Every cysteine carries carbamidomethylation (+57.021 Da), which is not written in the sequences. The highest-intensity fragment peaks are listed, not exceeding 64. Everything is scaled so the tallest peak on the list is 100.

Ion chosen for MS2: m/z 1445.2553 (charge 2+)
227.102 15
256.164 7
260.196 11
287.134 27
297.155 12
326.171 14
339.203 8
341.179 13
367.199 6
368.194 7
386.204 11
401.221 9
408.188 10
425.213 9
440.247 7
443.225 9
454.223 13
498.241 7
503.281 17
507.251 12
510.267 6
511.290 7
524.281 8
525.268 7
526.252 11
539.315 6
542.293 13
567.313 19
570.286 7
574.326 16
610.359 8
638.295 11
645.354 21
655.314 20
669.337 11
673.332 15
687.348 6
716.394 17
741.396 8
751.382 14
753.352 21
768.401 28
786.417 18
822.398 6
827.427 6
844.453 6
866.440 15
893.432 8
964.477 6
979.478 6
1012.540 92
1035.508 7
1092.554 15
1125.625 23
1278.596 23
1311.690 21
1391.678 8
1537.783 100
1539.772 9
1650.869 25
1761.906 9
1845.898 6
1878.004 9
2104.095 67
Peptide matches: {"TGQVGVMLPEVQLPEGELPAQAAAGADLK": 0.99}
Formula: C126H209N33O42S
Monoisotopic mass: 2888.4954 Da
Bonds covered: 16 of 28
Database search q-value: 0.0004
Precursor neutral mass: 2888.496 Da
Residues the ladder does not order: T1-Q3, P9-Q12, P14-E15, G16-E17, P19-A20, G25-D27, L28-K29
Marked peaks:
mz,ion
1537.783,y16
1012.540,y11
2104.095,y21
768.401,b8-H2O
287.134,b3
1650.869,y17
1125.625,y12
1311.690,y14
645.354,y7
567.313,internal-PEVQL
786.417,b8
503.281,y5
716.394,y8
227.102,internal-PE
673.332,b7
866.440,b9-NH3
326.171,internal-PEV
542.293,b6
297.155,internal-PAQ
260.196,y2
526.252,internal-PEGEL
386.204,b4
1761.906,y18-NH3
401.221,internal-GVML
425.213,b5-H2O
443.225,b5
524.281,b6-H2O
339.203,internal-QLP
525.268,b6-NH3
368.194,b4-H2O
256.164,internal-VGV
827.427,y9-NH3
844.453,y9
510.267,internal-PAQAAA

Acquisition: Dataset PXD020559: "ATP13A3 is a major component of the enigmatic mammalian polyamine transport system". Sampled organism(s): Cricetulus griseus. Sample conditions: strain: CHO cells; material: cells; extract: membrane fraction. enzyme=trypsin. Recorded on Q Exactive HF. The software merged each recognised isotope cluster into one peak at charge 1.